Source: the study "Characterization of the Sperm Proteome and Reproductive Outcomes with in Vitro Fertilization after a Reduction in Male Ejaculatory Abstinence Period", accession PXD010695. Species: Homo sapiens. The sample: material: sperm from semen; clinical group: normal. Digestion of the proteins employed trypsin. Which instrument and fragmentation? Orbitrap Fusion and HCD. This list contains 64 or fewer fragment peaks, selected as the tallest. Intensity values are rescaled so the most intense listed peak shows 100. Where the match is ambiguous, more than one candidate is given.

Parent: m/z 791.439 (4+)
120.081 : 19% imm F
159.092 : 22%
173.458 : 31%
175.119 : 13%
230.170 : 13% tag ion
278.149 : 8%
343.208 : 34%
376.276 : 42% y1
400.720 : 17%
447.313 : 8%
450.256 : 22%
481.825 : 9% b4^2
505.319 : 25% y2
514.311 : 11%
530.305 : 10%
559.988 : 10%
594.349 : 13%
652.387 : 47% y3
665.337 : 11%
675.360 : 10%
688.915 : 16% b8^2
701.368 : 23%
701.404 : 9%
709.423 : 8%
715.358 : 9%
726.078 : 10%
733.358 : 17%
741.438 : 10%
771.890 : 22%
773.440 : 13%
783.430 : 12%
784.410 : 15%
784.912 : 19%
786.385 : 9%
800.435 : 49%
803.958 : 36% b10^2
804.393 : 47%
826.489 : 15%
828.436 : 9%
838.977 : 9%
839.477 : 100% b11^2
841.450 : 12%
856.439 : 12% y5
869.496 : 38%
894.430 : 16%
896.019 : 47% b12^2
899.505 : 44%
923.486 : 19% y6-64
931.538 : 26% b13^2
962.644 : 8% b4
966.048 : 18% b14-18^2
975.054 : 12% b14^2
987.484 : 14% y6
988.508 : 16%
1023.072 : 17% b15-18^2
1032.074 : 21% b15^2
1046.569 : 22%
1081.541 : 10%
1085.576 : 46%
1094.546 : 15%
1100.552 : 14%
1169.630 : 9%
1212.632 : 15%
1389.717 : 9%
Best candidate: [TMT6plex]-IYK[TMT6plex]VPSTETEALASNLMGM[Oxidation]FEK[TMT6plex]
ID confidence: 0.75
Other candidates: [TMT6plex]-IYK[TMT6plex]VPSTETEALASNLM[Oxidation]GMFEK[TMT6plex] (confidence 0.15)
Positional isomers that this scan does not fully resolve.
From protein: Rab GDP dissociation inhibitor alpha (GDI1, P31150) | Position in protein: 116-137 | Protein's organism: Homo sapiens